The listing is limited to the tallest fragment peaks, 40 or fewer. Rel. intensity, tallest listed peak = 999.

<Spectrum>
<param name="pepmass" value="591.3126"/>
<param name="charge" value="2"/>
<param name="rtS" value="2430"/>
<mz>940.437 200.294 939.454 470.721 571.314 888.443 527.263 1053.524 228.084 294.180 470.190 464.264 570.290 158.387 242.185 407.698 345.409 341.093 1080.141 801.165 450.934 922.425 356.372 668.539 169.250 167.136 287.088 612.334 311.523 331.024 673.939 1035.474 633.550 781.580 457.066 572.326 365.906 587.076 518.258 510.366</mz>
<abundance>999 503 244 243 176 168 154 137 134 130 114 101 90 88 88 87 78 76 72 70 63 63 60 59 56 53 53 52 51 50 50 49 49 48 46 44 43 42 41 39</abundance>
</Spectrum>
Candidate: KLPTGN(deam)FEFK, fairly high, 95%
Calculated monoisotopic mass: 1180.6128 Da | Error: -1.8 ppm | Bond coverage: 5 of 9 | Observed mass: 1180.611 Da
Fragment annotation:
294.180 y2+
570.290 y4+
940.437 y8+
470.721 y8++
1053.524 y9+
527.263 y9++
242.185 b2+
612.334 b6+
888.443 b8+
518.258 b9++
922.425 y8-H2O+

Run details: Sample from Bombyx mori. The protease used was trypsin. Measurements were performed with LTQ Orbitrap as the instrument.